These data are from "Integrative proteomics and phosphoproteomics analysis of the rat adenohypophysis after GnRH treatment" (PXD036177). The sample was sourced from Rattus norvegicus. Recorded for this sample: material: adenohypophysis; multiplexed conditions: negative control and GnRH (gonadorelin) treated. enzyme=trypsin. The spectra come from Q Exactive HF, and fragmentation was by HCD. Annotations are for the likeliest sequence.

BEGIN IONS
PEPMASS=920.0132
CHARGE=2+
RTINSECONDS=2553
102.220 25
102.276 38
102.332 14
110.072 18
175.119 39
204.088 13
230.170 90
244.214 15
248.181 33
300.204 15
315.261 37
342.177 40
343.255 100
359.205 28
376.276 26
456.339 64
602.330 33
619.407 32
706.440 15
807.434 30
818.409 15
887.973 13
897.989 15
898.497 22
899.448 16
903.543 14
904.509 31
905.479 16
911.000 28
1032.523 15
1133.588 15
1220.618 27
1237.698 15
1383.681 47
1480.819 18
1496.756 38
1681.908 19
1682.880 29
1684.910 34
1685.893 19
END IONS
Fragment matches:
175.119 y1
359.205 y3
602.330 y6
1032.523 y10
1133.588 y11
1220.618 y12
1383.681 y13
1496.756 y14
343.255 b1
456.339 b2
619.407 b3
706.440 b4
1237.698 b9
1480.819 b12
342.177 y3-NH3
315.261 a1
911.000 precursor-H2O^2+
230.170 whole tag
First choice: [+229.1629]-LIYSTSTLESGVPSR
Confidence in the match: confident, 99%
Modifications: a TMT 6/10/11-plex tag on the N-terminus
Chemical formula: C78[13C]4H136N19[15N]O27
Backbone bonds with an ion: 8 of 14
Protein: Ig-like domain-containing protein (A0ABK0LI92)
Protein positions: 61-75
Taxon: Rattus norvegicus
Measured neutral mass: 1838.012 Da